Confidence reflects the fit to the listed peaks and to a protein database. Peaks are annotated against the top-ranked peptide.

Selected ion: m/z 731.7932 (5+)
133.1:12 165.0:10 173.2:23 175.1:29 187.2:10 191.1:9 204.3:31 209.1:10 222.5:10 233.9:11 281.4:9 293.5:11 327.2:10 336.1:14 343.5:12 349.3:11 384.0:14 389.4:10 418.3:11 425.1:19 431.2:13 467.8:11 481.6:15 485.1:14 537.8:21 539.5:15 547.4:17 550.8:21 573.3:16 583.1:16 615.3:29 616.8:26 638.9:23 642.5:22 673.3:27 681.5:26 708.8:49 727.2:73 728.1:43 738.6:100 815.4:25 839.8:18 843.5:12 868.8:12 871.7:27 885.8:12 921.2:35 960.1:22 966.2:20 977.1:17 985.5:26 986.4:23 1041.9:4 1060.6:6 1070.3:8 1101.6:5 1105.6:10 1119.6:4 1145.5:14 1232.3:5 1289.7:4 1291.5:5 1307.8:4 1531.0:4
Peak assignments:
175.1,y1
191.1,b2-18
209.1,b2
425.1,b7(2+)
481.6,b8(2+)
485.1,b4
537.8,b9(2+)
616.8,b11(2+) or y11(2+)
673.3,y12(2+)
681.5,b12(2+)
708.8,y13(2+)
738.6,b13(2+)
815.4,y15(2+)
843.5,b15(2+) or y7-17
921.2,y17(2+)
985.5,y18(2+)
1041.9,y19(2+)
1101.6,y10-18
1119.6,y10
1291.5,y24(2+)
1531.0,y14
Match: HAFEIIHLLTGENPLQVLVNAIIN(+0.98)SGPREDSTR
Probability: 0.70
Precursor neutral mass: 3653.930 Da

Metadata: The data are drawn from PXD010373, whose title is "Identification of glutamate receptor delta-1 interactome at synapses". Origin (species): Mus musculus. Sample details: strain: Swiss; material: brain synaptic membrane fraction; time: postnatal day 15; extract: immunoprecipitation, on-bead tryptic digest. Digestion was done with trypsin. The spectra come from Orbitrap Fusion Lumos, and fragmentation was by HCD. Fragment tolerance: 0.5 m/z.